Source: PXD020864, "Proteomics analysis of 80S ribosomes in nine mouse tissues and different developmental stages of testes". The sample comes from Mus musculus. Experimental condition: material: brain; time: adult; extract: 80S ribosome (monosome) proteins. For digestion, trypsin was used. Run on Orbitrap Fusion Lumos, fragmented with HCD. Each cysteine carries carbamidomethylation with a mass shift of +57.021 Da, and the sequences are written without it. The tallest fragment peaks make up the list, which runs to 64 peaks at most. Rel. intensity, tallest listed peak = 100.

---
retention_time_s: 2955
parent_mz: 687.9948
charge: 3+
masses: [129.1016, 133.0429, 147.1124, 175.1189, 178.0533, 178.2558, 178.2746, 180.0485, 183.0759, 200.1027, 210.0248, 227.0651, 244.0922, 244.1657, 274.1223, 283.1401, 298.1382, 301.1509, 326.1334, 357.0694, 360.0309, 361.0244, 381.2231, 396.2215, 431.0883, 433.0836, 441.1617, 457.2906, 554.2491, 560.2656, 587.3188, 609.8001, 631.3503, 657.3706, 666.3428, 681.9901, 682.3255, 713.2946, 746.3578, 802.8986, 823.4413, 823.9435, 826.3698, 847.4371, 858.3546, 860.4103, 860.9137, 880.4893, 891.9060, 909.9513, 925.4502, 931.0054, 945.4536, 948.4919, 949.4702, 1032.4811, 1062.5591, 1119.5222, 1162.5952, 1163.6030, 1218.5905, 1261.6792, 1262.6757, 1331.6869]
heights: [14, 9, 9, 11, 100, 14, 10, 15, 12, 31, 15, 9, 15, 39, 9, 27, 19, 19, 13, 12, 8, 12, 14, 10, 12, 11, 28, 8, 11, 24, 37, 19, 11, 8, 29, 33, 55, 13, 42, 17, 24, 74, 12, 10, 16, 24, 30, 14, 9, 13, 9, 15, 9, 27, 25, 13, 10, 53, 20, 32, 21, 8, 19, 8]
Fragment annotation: y1 = 147.1124; y2 = 244.1657; y3 = 381.2231; y7 = 945.4536; y8 = 1032.4811; y9 = 1119.5222; y9²⁺ = 560.2656; y10 = 1218.5905; y10²⁺ = 609.8001; y11 = 1331.6869; y11²⁺ = 666.3428; y12²⁺ = 746.3578; y13²⁺ = 802.8986; y14²⁺ = 860.4103; y15²⁺ = 909.9513; b2 = 244.0922; y1-H2O = 129.1016; b2-NH3 = 227.0651; b3-NH3 = 326.1334; b4-NH3 = 441.1617; b5-NH3 = 554.2491; b6-H2O = 713.2946; b7-H2O = 826.3698; b8-H2O = 925.4502; precursor-H2O³⁺ = 681.9901; precursor-NH3³⁺ = 682.3255; LC internal = 274.1223; imm. C(cam) = 133.0429; y14²⁺ M+1 = 860.9137
Proposed peptide: QDVDLCLVSSCEFKHPK (near certain, 99%)
Mods: only the fixed ones; Molecular formula: C88H140N24O29S2; Calculated mass: 2060.9659 Da; Precursor error: -1.6 ppm; Matched intensity: 46%; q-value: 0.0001; Species: Mus musculus